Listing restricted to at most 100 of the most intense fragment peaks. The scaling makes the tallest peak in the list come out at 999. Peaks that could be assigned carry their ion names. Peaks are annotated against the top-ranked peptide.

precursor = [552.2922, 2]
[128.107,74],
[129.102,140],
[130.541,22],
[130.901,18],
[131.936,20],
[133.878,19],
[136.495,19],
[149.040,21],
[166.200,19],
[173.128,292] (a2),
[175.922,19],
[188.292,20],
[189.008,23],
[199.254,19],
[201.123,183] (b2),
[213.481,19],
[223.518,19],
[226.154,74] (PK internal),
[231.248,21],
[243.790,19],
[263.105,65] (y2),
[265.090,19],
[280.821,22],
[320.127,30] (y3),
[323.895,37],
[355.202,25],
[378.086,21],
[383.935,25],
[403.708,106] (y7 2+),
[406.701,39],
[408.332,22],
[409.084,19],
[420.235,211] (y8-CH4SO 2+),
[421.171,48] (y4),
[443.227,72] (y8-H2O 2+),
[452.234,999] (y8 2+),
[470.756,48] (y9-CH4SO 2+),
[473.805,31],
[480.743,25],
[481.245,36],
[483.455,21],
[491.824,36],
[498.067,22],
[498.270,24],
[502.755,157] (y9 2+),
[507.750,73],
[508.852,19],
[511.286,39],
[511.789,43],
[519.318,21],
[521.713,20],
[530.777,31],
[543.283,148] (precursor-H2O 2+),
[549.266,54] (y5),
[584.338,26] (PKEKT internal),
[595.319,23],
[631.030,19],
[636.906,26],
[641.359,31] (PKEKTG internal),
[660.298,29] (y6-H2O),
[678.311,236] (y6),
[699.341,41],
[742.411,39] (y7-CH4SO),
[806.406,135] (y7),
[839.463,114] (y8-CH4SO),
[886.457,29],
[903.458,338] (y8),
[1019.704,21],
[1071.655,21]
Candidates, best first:
1) VTPKEKTGPM[Oxidation] | very high
Mods: oxidation on M10
Chemical formula: C47H82N12O16S
Monoisotopic mass: 1102.5692 Da
Mass error: +0.5 ppm
Protein: Fibronectin (FN1, P02751)
Taxon: Homo sapiens
Neutral mass: 1102.570 Da

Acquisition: Origin (species): Homo sapiens. Fragmentation type: HCD.